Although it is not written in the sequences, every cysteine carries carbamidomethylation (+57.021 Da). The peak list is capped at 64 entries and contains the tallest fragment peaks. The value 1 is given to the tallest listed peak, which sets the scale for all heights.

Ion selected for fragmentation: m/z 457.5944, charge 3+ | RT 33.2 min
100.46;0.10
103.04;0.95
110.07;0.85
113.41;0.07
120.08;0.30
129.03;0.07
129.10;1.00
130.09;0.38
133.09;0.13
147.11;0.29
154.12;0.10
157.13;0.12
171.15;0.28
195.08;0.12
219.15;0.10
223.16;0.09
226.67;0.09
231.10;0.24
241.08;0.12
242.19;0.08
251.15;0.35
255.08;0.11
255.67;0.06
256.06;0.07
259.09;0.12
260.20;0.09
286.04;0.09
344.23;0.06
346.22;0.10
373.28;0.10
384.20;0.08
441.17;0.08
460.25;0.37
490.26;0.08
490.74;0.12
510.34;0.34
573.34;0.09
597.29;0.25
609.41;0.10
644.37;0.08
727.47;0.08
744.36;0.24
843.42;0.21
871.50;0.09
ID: EEIKDFVHLLK
Probability correct: 99%
Chemical formula: C64H103N15O18; Precursor error: +0.6 ppm; Matched intensity: 63%; Order not shown by the fragments: I3-K4, D5-F6
What each peak is: 129.10 -> y1-H2O+, 110.07 -> imm H, 130.09 -> y1-NH3+, 251.15 -> int(HL), 510.34 -> y4+, 120.08 -> imm F, 147.11 -> y1+, 597.29 -> b5-H2O+, 744.36 -> b6-H2O+, 231.10 -> a2+, 843.42 -> b7-H2O+, 490.74 -> b8-H2O++, 259.09 -> b2+, 241.08 -> b2-H2O+, 373.28 -> y3+, 609.41 -> y5+, 223.16 -> int(HL-CO), 260.20 -> y2+, 871.50 -> y7+, 490.26 -> int(KDFV), 242.19 -> y2-H2O+, 384.20 -> int(FVH), 255.67 -> y4++

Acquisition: The sample is from Mus musculus. Experimental condition: strain: NIH3T3; material: cell lysate; extract: biotinylated 20(S)-hydroxycholesterol probe pulldown. Digestion protease: trypsin. Dissociation method: HCD.